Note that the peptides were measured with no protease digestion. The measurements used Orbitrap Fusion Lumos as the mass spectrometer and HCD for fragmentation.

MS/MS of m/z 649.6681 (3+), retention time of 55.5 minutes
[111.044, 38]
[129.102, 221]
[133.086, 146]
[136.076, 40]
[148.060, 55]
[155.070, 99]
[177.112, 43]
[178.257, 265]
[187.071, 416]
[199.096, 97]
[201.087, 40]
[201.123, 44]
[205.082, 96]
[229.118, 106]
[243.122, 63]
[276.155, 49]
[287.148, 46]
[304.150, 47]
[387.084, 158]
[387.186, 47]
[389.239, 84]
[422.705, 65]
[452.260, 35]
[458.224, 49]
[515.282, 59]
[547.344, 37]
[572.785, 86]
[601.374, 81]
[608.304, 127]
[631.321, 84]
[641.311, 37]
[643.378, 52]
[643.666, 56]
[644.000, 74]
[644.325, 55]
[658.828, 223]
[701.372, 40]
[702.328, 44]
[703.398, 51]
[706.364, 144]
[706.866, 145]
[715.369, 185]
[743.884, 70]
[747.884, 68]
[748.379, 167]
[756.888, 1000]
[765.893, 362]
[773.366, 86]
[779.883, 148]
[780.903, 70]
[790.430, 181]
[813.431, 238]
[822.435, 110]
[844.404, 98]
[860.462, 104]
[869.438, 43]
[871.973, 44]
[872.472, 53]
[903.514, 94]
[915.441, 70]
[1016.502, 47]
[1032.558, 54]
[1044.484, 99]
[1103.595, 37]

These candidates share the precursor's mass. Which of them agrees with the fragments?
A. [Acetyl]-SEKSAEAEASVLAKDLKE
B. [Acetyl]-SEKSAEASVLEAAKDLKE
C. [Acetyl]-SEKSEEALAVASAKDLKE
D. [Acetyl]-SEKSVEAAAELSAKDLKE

D; [Acetyl]-SEKSVEAAAELSAKDLKE.

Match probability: 99%
Identified fragments:
148.060 y(1)
276.155 y(2)
287.148 b(5)^2
387.186 b(3)
389.239 y(3)
422.705 b(8)^2
452.260 y(8)^2
458.224 b(9)^2
643.666 precursor-H2O^3
644.000 precursor-H2O^3 isotope
702.328 b(6)
703.398 y(6)
773.366 b(7)
779.883 b(15)^2
780.903 y(15)^2
790.430 y(7)
844.404 b(8)
903.514 y(8)
915.441 b(9)
1032.558 y(9)
1044.484 b(10)
1103.595 y(10)